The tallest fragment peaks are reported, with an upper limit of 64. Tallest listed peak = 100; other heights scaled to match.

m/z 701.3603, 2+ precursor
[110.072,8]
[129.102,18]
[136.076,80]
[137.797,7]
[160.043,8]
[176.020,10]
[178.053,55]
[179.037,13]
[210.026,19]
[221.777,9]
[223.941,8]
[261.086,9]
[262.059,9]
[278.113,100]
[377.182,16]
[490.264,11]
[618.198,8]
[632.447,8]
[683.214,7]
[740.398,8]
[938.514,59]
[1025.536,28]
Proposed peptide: YNVSPTHLSLRD
Confidence in the match: 90%
Modified residues: none | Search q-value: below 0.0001 | From protein: Uncharacterized protein (LtaPh_1802151, A0A640KF99) | Protein positions: 107-118 | Residues whose order the peaks leave open: Y1-N2, P5-T6, H7-L8, S9-D12
Explained peaks: y4 = 490.264; y6 +HL = 740.398; y8 +PT = 938.514; y9 +S = 1025.536; b2 +YN = 278.113; b3 +V = 377.182; b2-NH3 = 261.086; immonium H = 110.072; immonium Y = 136.076

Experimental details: The study covers Leishmania tarentolae and Trypanosoma cruzi cruzi. For digestion, trypsin was used. The spectra were recorded on Q Exactive.